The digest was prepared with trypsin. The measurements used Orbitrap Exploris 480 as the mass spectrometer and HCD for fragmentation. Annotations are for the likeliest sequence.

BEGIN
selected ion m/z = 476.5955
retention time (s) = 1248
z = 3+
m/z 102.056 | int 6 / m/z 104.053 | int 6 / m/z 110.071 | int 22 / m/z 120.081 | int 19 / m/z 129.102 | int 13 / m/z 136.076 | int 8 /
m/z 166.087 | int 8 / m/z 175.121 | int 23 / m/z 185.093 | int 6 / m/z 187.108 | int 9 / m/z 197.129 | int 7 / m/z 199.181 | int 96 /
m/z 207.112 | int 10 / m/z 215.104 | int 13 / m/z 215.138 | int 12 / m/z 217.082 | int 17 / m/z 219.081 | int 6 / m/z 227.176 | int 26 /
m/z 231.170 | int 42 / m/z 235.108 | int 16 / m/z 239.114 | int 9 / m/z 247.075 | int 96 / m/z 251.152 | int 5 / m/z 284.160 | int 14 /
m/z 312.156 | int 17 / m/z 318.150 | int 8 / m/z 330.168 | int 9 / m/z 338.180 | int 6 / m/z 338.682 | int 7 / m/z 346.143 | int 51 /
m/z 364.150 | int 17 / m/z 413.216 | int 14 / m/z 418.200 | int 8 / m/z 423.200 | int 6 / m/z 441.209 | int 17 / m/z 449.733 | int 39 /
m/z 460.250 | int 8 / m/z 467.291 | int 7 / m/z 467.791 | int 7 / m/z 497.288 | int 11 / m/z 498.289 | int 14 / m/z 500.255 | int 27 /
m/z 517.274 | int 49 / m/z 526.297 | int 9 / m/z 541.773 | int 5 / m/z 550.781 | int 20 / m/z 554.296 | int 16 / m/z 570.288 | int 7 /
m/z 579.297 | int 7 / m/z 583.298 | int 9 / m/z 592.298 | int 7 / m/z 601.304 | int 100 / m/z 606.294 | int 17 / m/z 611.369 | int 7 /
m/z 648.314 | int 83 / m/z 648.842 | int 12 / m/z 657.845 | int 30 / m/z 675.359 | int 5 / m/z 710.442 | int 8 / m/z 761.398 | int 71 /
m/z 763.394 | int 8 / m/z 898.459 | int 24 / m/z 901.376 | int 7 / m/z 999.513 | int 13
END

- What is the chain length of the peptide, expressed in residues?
  The peptide is 13 residues long.

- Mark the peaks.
  m/z 175.121: y1 +R
m/z 460.250: y4 +GLD
m/z 517.274: y5 +G
m/z 648.314: y6 +M
m/z 761.398: y7 +L
m/z 898.459: y8 +H
m/z 449.733: y8^2
m/z 999.513: y9 +T
m/z 500.255: y9^2
m/z 550.781: y10^2 +T
m/z 601.304: y11^2 +T
m/z 657.845: y12^2 +L
m/z 227.176: b2 +LL
m/z 541.773: y10-18^2
m/z 592.298: y11-18^2
m/z 648.842: y12-18^2
m/z 199.181: a2
m/z 197.129: internal-LT-18
m/z 215.138: internal-LT
m/z 239.114: internal-TH
m/z 251.152: internal-HL
m/z 441.209: internal-TTTH
m/z 104.053: Imm-M
m/z 110.071: Imm-H

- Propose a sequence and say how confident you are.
  LLTTTHLMGGLDR
Posterior probability: 0.99

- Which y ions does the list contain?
  y1, y4, y5, y6, y7, y8, y9, y10, y11 and y12.

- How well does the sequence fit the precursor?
  Referenced to the computed m/z of 476.5940, the error is +3.1 ppm.

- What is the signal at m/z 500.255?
  The annotation at m/z 500.255 is y9^2, which stands for the last 9 residues (THLMGGLDR), charge 2+.

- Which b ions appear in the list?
  b2.